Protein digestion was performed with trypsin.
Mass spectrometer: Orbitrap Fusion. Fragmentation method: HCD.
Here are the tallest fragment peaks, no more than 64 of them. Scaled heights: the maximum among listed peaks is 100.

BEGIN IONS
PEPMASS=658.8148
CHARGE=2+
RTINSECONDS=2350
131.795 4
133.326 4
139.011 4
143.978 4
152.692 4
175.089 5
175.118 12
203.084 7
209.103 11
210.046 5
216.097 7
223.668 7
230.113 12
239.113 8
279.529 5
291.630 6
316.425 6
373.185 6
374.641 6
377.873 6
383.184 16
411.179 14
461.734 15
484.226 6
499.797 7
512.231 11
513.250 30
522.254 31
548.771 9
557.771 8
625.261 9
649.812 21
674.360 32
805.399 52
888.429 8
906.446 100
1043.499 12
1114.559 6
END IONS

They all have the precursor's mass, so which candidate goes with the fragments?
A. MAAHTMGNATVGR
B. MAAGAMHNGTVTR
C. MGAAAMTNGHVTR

Option A, MAAHTMGNATVGR. Matched b and y ions stand at 11 for A, 6 for B and 1 for C.

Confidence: 0.99
What each peak is: a2 at 175.089; y1 at 175.118; b2 at 203.084; AH internal at 209.103; HT internal at 239.113; a4 at 383.184; b4 at 411.179; b5 at 512.231; y10-H2O 2+ at 513.250; y10 2+ at 522.254; y11-H2O 2+ at 548.771; y11 2+ at 557.771; b6-H2O at 625.261; p-H2O 2+ at 649.812; y7 at 674.360; y8 at 805.399; y9-H2O at 888.429; y9 at 906.446; y10 at 1043.499; y11 at 1114.559